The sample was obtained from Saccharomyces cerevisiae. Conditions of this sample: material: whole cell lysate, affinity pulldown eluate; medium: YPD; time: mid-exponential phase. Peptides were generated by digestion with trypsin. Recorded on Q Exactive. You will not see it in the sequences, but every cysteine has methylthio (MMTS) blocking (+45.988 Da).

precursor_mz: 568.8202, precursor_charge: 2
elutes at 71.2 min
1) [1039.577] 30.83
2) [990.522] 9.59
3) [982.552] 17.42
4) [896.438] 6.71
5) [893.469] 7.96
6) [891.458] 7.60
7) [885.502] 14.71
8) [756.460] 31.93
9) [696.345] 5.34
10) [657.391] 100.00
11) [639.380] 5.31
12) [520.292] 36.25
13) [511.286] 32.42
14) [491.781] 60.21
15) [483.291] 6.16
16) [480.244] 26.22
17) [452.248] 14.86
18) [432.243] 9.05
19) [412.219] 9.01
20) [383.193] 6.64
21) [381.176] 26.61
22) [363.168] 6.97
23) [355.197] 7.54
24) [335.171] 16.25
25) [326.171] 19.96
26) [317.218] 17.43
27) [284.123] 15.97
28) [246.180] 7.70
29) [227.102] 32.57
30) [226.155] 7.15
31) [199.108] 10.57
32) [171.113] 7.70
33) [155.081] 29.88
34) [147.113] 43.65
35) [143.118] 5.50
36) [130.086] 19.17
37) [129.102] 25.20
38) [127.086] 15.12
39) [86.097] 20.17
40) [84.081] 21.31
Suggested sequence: PGPEVPKDAVK
Estimated probability: 0.99
Could also be: -
Modifications: none
Calculated monoisotopic mass: 1135.6237 Da
Mass error: +1.9 ppm
Intensity explained: 91%
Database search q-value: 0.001
Protein: 6-phosphogluconate dehydrogenase, decarboxylating 1 (GND1, P38720)
Organism: Saccharomyces cerevisiae
Neutral mass: 1135.626 Da
Annotation:
- 84.081: imm. K-NH3
- 127.086: a2
- 129.102: y1-H2O
- 130.086: y1-NH3
- 143.118: int. AV-CO
- 147.113: y1
- 155.081: b2
- 171.113: int. AV
- 199.108: int. PE-CO
- 226.155: int. PK
- 227.102: int. PE
- 246.180: y2
- 284.123: int. GPE
- 317.218: y3
- 326.171: int. PEV
- 363.168: b4-H2O
- 381.176: b4
- 383.193: int. GPEV
- 412.219: int. PKDA
- 432.243: y4
- 452.248: a5
- 480.244: b5
- 491.781: y9++
- 511.286: y10-H2O++
- 520.292: y10++
- 639.380: y6-H2O
- 657.391: y6
- 756.460: y7
- 885.502: y8
- 891.458: b9
- 982.552: y9
- 990.522: b10
- 1039.577: y10